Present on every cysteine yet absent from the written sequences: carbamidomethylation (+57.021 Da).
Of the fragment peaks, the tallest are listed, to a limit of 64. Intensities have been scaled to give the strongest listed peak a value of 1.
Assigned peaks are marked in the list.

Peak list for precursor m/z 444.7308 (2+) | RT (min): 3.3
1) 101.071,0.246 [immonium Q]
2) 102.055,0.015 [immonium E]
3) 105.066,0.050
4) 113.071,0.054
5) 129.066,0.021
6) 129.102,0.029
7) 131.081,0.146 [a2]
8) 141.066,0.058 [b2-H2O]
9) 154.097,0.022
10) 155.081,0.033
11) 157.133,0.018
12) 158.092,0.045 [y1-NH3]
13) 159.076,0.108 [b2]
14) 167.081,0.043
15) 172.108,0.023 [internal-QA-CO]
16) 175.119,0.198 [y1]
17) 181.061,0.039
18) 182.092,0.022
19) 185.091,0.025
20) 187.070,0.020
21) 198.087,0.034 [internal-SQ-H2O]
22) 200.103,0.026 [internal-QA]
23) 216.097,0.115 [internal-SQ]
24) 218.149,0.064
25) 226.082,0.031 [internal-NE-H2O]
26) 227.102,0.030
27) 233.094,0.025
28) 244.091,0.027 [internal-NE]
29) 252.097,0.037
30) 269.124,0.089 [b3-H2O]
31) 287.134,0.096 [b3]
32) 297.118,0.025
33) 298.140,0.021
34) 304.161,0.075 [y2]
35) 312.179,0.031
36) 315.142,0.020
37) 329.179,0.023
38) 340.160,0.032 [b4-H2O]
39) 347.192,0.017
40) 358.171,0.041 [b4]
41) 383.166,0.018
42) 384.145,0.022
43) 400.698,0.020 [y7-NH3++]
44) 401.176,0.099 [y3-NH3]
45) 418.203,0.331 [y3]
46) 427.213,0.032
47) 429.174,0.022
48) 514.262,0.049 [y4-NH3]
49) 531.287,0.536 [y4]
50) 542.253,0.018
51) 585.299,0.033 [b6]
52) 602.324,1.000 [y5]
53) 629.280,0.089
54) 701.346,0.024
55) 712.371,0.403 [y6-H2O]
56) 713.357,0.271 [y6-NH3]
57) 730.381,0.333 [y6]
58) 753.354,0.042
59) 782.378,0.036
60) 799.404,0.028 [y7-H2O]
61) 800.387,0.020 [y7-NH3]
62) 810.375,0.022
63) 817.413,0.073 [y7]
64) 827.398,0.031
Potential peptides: {"ASQALNER": 0.99}
Modified residues: none; Molecular formula: C35H61N13O14; Error: +1.1 ppm; Intensity explained: 82%; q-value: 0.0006

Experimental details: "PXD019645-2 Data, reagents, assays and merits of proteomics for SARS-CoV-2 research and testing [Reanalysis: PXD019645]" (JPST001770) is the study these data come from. The digestion used trypsin. Mass spectrometer used: Orbitrap Fusion Lumos.